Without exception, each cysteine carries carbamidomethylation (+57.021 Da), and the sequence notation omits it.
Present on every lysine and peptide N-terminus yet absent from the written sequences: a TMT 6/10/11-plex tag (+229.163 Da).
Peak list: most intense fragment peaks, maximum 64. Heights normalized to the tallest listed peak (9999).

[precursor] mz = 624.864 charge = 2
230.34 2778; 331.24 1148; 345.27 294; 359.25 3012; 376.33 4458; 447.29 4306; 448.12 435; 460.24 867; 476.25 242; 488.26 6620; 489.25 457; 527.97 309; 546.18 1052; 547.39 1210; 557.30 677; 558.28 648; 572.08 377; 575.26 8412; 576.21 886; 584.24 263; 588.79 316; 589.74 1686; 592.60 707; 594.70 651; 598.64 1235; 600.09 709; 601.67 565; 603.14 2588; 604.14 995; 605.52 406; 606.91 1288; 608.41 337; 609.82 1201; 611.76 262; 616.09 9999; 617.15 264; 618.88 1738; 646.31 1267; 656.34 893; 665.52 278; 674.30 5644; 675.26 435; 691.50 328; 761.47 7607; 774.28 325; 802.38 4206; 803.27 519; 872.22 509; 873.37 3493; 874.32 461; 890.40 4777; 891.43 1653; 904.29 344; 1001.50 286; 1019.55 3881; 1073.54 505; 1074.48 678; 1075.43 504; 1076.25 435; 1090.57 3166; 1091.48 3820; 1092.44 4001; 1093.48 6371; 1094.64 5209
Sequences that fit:
#1 EESVQAK [firm, 99%]
Modifications: only the fixed ones
Chemical formula: C48[13C]8H95N11[15N]2O18
Matched intensity: 57%
Neutral mass: 1247.713 Da
Stretches of unproven order: S3-Q5
Explained peaks:
* 616.09 = prec-H2O^2
* 575.26 = b3 or y3
* 761.47 = y5
* 488.26 = b2
* 674.30 = b4 or y4
* 890.40 = y6
* 376.33 = y1
* 447.29 = y2
* 802.38 = b5
* 873.37 = b6
* 359.25 = b1
* 891.43 = y6 iso1
* 646.31 = a4
* 547.39 = a3
* 331.24 = a1
* 656.34 = b4-H2O
* 460.24 = a2
* 803.27 = b5 iso1
* 874.32 = b6 iso1
* 489.25 = b2 iso1
* 448.12 = y2 iso1

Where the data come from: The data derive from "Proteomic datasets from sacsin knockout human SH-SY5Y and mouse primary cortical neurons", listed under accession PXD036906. Species sampled: Mus musculus. Digestion protease: trypsin. Ions fragmented via CID. The fragment scans are low resolution (about ±0.5 m/z).